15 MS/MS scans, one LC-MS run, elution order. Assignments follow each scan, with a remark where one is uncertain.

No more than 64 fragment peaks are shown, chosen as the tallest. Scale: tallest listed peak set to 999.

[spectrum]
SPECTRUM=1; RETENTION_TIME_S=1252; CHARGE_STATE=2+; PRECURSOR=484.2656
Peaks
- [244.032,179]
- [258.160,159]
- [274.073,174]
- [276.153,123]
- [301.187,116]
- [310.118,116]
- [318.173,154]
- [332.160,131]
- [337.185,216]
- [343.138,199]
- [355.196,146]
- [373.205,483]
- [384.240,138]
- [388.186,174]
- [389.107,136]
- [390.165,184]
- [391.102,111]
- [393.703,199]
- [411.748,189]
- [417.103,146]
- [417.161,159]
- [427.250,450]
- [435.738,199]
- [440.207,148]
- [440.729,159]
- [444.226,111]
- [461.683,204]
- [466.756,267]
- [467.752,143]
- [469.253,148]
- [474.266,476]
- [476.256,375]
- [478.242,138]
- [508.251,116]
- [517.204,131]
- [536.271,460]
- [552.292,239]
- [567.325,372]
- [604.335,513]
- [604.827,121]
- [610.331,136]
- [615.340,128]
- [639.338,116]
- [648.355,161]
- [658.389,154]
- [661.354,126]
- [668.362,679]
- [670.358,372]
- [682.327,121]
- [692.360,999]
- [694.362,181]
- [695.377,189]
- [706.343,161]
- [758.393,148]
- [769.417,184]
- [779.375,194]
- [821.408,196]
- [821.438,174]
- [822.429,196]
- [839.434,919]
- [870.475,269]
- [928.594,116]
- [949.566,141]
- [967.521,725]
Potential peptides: {"KFGVYPEK": "confident, 99%"}
Annotated peaks: b2-H2O 258.16, y2 276.15, y5^2 318.17, y3-H2O 355.20, y3 373.21, internal YPE 390.17, y4 536.27, y6 692.36, b7 821.41, y7 839.43, precursor 967.52

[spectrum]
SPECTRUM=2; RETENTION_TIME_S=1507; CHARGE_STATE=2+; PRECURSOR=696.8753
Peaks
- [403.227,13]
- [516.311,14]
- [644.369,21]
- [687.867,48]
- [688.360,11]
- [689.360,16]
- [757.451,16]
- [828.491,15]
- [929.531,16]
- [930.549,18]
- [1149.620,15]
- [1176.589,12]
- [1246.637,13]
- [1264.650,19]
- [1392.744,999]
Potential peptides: {"KDGYTALQLGAGAK": "confident, 99%"}
Annotated peaks: y5 403.23, y6 516.31, y7 644.37, precursor-H2O^2 687.87, precursor-NH3^2 688.36, y8 757.45, y9 828.49, y10 929.53, y12 1149.62, b13 1246.64, y13 1264.65, precursor 1392.74

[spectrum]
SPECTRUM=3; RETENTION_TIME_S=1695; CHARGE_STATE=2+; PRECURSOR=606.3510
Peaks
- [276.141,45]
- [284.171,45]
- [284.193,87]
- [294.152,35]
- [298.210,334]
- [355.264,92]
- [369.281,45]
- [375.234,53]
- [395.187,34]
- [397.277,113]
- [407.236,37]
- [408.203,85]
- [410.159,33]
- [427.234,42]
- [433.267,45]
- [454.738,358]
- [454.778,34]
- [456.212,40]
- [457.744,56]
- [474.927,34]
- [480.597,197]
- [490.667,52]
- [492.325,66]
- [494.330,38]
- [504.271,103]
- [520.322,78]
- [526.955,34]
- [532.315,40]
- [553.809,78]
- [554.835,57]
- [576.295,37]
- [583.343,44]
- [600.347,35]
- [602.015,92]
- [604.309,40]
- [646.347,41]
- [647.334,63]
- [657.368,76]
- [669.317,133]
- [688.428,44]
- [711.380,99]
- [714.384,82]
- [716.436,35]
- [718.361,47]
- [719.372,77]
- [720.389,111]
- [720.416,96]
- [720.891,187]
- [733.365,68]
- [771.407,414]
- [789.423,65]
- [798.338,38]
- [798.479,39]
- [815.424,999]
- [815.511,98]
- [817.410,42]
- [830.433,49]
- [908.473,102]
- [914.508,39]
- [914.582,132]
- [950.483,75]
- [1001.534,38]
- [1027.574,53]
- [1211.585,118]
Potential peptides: {"AILVPAGTENVK": "likely, 70%"}
Annotated peaks: b3 298.21, a4 369.28, b4 397.28, y9^2 457.74, b5 494.33, y6 647.33, y7 718.36, y8 815.42, y9 914.51, y10 1027.57

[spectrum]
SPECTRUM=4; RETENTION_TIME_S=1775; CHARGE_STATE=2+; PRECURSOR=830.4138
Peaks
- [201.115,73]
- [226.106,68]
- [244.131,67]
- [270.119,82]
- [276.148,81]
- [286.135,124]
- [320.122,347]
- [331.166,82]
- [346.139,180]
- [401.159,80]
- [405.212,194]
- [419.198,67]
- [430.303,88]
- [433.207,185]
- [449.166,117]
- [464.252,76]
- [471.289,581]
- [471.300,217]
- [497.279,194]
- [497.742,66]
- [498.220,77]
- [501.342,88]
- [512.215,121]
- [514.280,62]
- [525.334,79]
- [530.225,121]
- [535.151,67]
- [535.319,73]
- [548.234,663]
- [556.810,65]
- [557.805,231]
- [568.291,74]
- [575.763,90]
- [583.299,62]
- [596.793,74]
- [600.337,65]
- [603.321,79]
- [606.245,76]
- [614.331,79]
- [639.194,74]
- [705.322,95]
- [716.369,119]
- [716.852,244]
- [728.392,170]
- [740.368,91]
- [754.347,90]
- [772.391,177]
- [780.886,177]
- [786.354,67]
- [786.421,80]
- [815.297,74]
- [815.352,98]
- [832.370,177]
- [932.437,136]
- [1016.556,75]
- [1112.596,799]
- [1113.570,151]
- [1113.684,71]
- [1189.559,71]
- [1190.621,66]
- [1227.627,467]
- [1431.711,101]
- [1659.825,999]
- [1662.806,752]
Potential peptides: {"VEGFDPSTVQQ[+0.9840]PINK": "probable, 95%"}
Annotated peaks: y2-NH3 244.13, b3 286.14, internal GFD 320.12, a4 405.21, b4 433.21, internal EGFD 449.17, y4 471.29, b5-H2O 530.23, b5 548.23, y10^2 556.81, y5-NH3 583.30, y5 600.34, y13^2 716.37, y6 728.39, y14^2 780.89, b8-H2O 815.35, b9 932.44, y10 1112.60, b11 1189.56, y11 1227.63, y13 1431.71, precursor 1659.83

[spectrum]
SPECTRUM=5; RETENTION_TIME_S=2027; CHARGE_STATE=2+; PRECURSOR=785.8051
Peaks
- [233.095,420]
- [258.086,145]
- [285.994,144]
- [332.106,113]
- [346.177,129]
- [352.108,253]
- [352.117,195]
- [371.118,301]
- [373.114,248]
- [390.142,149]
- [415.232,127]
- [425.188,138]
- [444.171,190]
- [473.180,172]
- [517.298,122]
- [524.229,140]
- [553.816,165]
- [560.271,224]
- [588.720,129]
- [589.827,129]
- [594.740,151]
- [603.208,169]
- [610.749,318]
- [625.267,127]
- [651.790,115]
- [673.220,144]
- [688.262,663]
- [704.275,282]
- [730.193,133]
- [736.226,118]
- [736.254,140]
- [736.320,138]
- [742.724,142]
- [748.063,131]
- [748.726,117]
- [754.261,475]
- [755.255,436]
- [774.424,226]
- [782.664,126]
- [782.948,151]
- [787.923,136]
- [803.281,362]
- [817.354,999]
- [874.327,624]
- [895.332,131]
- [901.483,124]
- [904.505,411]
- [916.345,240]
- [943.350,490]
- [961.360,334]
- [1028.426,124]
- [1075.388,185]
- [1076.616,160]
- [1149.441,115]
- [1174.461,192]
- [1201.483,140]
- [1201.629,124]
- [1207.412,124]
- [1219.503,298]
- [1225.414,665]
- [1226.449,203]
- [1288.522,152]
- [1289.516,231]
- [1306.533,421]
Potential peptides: {"TMIPC[+57.0215]DVTDDASMD": "possible, 60%"}
Annotated peaks: b2 233.10, internal TDD 332.11, b3 346.18, y3 352.12, internal PC[+57.0215]D 373.11, internal PC[+57.0215]DVTD 688.26, y7-H2O 736.25, y7 754.26, b7 817.35, b11-H2O 1201.48, y11-H2O 1207.41, b11 1219.50, y11 1225.41, b12-H2O 1288.52, b12-H2O+i 1289.52, b12 1306.53

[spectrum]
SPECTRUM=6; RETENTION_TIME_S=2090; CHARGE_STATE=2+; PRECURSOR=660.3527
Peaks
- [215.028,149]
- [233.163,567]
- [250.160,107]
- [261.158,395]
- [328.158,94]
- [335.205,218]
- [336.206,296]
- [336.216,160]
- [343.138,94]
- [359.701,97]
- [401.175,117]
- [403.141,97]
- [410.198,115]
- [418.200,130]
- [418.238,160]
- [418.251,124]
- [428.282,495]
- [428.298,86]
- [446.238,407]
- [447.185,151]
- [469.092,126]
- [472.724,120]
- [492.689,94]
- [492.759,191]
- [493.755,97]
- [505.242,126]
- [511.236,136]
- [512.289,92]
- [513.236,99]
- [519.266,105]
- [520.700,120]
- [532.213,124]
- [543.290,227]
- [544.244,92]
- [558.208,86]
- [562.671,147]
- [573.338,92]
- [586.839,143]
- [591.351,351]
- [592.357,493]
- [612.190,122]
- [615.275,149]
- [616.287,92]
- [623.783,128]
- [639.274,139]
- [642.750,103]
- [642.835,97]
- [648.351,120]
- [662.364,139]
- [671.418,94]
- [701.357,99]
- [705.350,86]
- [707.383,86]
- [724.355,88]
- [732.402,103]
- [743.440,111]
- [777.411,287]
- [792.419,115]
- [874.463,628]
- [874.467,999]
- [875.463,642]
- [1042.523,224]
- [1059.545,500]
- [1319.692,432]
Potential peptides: {"LFGQPADYPAIK": "likely, 80%"}
Annotated peaks: a2 233.16, b2 261.16, y4 428.28, b4 446.24, internal PADY 447.19, y9-H2O^2 492.76, b5 543.29, y5 591.35, internal PADYPA 615.28, y7 777.41, y8 874.47, y8+i 875.46, y10-NH3 1042.52, y10 1059.55, precursor 1319.69

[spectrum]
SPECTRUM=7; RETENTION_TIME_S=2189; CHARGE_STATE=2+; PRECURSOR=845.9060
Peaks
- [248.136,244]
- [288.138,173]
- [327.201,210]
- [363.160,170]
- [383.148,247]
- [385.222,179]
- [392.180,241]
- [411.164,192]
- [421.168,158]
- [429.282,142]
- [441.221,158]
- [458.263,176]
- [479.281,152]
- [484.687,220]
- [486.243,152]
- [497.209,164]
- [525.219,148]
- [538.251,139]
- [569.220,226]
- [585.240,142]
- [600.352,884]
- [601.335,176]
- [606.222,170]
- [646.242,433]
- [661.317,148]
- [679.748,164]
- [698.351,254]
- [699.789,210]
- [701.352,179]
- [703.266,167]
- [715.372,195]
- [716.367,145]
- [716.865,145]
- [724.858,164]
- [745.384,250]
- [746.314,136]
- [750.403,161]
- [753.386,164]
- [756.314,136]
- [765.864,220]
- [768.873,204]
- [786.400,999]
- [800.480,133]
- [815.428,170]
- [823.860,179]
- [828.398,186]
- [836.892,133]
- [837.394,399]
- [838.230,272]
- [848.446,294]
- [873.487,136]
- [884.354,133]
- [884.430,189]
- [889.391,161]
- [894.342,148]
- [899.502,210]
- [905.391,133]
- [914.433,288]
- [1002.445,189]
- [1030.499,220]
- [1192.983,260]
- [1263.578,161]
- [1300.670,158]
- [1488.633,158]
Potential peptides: {"ADGFGDTQIADPLNTR": "probable, 85%"}
Annotated peaks: y5 600.35, b7-H2O 646.24, y6-NH3 698.35, y6 715.37, y7 786.40, precursor-H2O^2 836.89, precursor-NH3^2 837.39, y8 899.50, b9 905.39, y12 1300.67

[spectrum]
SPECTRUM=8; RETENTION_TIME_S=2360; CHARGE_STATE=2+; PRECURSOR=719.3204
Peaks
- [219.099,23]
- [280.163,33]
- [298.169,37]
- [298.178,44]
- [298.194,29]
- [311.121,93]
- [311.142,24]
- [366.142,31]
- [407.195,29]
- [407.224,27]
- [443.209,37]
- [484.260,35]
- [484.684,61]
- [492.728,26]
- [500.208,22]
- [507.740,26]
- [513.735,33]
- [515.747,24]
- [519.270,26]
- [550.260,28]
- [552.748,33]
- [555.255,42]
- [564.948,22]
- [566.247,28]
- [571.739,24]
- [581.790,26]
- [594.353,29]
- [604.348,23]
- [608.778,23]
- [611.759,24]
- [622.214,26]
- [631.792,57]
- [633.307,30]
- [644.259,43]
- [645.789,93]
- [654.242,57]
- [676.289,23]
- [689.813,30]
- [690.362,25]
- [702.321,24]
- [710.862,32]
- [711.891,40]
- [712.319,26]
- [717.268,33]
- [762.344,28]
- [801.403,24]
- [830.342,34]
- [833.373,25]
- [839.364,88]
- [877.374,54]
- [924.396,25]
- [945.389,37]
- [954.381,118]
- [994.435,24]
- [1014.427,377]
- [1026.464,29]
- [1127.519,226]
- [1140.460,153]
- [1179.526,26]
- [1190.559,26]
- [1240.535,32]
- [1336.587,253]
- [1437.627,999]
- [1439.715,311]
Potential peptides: {"TPVWDYDHLYE": "confident, 99%"}
Annotated peaks: b3-H2O 280.16, b3 298.18, y2 311.12, b4 484.26, b9-H2O^2 555.26, b10^2 645.79, y5 676.29, b6 762.34, y6 839.36, b7 877.37, y7 954.38, b8 1014.43, b9 1127.52, y8 1140.46, y10 1336.59, precursor 1437.63

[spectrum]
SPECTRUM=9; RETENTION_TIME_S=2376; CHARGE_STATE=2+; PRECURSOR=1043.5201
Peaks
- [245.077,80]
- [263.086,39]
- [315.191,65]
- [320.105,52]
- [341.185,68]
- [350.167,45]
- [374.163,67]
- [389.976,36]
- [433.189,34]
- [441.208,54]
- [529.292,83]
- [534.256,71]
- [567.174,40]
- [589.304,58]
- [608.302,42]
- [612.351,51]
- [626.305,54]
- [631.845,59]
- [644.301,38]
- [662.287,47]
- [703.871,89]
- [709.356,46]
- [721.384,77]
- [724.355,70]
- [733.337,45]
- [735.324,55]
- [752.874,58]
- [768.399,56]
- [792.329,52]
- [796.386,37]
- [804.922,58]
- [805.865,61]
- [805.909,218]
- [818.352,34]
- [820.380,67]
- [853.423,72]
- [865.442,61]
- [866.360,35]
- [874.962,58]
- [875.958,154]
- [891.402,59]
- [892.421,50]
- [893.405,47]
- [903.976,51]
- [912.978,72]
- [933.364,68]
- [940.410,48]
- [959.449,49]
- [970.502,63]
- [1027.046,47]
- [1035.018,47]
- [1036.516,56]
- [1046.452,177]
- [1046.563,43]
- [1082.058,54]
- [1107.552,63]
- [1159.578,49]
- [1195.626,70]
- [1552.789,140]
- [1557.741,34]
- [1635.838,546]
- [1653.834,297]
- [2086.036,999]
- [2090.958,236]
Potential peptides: {"LGSTAVSITHDLASAQTIGDE": "probable, 90%"}
Annotated peaks: y2-H2O 245.08, y2 263.09, y3 320.11, b4-H2O 341.19, y4 433.19, b6 529.29, b12-H2O^2 589.30, y6-H2O 644.30, y6 662.29, b15-H2O^2 703.87, y7 733.34, b16-NH3^2 768.40, y8 820.38, b18-H2O^2 874.96, y9 891.40, b19-NH3^2 903.98, precursor-NH3^2 1035.02, b12 1195.63, b16 1552.79, y15 1557.74, b17-H2O 1635.84, b17 1653.83

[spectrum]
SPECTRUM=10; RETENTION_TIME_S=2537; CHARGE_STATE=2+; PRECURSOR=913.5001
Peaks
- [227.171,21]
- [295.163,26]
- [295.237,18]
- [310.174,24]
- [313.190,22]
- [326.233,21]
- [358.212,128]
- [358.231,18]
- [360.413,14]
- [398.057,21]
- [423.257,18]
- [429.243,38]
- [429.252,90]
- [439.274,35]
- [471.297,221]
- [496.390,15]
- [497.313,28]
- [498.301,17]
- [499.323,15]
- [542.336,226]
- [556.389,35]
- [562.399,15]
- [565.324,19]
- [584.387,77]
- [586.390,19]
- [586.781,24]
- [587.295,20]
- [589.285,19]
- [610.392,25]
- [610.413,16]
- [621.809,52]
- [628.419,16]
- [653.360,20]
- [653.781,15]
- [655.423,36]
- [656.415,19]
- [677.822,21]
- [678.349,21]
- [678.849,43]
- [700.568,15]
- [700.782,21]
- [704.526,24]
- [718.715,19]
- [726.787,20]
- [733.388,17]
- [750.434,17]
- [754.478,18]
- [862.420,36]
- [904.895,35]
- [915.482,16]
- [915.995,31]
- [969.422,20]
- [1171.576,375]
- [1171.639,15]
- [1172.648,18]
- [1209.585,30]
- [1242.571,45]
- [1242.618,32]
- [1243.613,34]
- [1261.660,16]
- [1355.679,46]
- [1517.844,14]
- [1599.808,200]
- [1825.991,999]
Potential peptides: {"LIMILAPDEHQAAIYK": "confident, 99%"}
Annotated peaks: b2 227.17, y2 310.17, b3 358.21, y3 423.26, internal MILA 429.25, b4 471.30, a5 556.39, y5 565.32, b5 584.39, y11^2 621.81, b6 655.42, y12^2 678.35, y10 1171.58, y11 1242.62, y11+i 1243.61, b11 1261.66, y12 1355.68, y14 1599.81

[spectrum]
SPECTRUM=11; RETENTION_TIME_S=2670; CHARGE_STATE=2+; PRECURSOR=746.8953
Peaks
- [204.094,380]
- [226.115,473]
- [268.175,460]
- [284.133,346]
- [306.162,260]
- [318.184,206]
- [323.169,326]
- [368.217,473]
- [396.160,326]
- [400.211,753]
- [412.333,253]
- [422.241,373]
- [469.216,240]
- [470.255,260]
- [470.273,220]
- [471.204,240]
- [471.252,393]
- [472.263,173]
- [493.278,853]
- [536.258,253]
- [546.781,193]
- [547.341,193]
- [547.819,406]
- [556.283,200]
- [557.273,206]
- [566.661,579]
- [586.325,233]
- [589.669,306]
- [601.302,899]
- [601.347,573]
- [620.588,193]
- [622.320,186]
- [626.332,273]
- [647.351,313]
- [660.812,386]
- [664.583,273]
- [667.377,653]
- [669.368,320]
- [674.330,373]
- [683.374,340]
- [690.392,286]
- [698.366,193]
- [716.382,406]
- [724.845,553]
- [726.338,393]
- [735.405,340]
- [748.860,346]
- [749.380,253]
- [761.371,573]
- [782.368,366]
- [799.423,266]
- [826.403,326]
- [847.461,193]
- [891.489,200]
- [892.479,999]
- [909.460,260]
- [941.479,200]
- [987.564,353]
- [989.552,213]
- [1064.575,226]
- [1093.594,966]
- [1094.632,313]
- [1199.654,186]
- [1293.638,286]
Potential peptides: {"AMGVELPQPVAPVAN": "likely, 80%"}
Annotated peaks: y2 204.09, y4 400.21, y5 471.25, b6 601.30, y7 667.38, b7 698.37, b8 826.40, y9 892.48

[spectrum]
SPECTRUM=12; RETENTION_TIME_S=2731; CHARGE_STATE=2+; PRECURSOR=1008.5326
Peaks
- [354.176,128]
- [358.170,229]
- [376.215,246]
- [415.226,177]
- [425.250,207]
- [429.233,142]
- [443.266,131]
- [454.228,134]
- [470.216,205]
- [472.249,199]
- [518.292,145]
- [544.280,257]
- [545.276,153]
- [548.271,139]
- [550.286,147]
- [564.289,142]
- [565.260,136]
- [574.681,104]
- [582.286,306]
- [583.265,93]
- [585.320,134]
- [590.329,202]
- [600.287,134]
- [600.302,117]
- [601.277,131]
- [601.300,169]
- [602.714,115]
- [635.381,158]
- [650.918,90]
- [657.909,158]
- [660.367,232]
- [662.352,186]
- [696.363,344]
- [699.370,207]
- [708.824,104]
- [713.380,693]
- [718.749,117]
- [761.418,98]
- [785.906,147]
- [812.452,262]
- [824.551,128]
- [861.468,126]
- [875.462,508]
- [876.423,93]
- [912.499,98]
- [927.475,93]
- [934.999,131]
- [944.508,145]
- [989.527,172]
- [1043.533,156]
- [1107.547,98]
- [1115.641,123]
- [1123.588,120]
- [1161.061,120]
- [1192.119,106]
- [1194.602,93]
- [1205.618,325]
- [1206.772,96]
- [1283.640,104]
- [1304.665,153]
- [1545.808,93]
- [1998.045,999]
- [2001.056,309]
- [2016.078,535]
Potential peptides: {"QTQLQ[+0.9840]IVDTLNTAAAAAGTK": "confident, 98%"}
Annotated peaks: b3 358.17, y4 376.22, y10-H2O^2 429.23, b4-NH3 454.23, y6 518.29, b5-H2O 582.29, b5-NH3 583.27, b5 600.30, y8 660.37, b6-NH3 696.36, b6 713.38, y9 761.42, b7 812.45, y10 875.46, b8 927.48, y19^2 944.51, b10-H2O 1123.59, y16 1545.81

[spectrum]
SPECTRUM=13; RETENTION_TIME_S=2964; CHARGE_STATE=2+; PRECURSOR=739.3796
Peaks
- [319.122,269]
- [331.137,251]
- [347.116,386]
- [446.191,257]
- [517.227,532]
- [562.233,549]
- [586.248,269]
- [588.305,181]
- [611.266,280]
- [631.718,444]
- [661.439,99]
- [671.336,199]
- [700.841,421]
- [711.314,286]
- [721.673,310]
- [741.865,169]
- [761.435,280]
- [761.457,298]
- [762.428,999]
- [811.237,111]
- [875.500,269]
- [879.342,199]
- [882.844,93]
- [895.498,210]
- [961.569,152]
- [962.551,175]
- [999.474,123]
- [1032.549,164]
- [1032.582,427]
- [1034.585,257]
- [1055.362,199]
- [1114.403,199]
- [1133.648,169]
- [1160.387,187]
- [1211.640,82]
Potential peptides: {"WC[+57.0215]VASIPLGGYVR": "unlikely, 30%", "WC[+57.0215]VASLPLGGYVR": "unlikely, 30%"}
The I/L forms fit the peaks equally well.
Annotated peaks (top candidate): a2 319.12, b2 347.12, b3 446.19, b4 517.23, b5-H2O 586.25, y7 761.44, y9 961.57, y10 1032.58

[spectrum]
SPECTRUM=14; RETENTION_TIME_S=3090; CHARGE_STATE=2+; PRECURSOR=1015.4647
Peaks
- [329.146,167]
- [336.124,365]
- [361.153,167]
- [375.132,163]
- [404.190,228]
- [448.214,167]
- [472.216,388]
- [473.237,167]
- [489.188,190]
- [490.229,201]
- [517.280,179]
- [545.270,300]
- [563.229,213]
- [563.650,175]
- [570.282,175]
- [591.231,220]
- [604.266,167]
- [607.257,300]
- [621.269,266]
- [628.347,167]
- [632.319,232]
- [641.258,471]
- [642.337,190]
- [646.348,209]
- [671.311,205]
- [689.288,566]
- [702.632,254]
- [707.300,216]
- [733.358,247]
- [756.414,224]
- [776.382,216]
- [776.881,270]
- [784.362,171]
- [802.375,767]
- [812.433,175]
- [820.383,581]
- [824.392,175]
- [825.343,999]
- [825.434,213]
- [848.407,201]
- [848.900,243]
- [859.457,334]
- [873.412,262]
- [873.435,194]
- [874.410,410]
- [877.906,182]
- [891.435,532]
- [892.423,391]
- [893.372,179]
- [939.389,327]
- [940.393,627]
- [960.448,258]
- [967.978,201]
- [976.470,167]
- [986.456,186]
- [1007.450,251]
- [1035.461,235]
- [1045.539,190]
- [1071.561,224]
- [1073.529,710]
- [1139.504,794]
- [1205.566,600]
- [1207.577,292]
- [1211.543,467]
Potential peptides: {"GSTTMQTLASLNPSFTGMGE": "probable, 90%"}
Annotated peaks: b4-H2O 329.15, y3 336.12, internal TMQ 361.15, y4-H2O 375.13, internal PSFTG 490.23, internal PSFTGM 621.27, y6 641.26, b7-H2O 689.29, b7 707.30, b8-H2O 802.38, b8 820.38, y8 825.34, b9-H2O 873.41, b9-NH3 874.41, b9 891.44, y9 939.39, b10-H2O 960.45, b11-H2O 1073.53, y11 1139.50, b12 1205.57

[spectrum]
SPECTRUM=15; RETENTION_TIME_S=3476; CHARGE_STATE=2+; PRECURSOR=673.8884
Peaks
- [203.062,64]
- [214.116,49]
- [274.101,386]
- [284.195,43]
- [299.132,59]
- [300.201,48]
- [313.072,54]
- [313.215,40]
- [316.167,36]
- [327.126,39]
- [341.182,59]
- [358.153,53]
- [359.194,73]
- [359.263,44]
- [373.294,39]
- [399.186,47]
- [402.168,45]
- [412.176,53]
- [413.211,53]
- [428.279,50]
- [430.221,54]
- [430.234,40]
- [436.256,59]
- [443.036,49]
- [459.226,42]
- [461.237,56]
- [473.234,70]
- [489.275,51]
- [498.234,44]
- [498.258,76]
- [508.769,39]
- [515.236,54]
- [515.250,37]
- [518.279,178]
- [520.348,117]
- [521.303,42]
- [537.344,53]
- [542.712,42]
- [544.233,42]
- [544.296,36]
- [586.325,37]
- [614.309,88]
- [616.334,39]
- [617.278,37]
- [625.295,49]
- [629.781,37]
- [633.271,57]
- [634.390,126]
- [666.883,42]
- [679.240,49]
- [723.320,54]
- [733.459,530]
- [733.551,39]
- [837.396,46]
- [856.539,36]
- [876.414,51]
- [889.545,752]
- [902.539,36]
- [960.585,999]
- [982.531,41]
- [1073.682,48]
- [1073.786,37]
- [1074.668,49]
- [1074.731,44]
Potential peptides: {"SDAIAGVVNFILK": "confident, 99%"}
Annotated peaks: internal VN 214.12, b3 274.10, b6 515.25, y4 520.35, y10^2 537.34, b7 614.31, y5 634.39, y6 733.46, y8 889.55, y9 960.59, y10 1073.68

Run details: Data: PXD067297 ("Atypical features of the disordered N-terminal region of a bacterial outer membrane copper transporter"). Organism(s): Caulobacter vibrioides NA1000. Experimental condition: strain: NA1000; medium: PYE. Proteins were proteolysed with trypsin. Mass spectrometer: timsTOF Pro.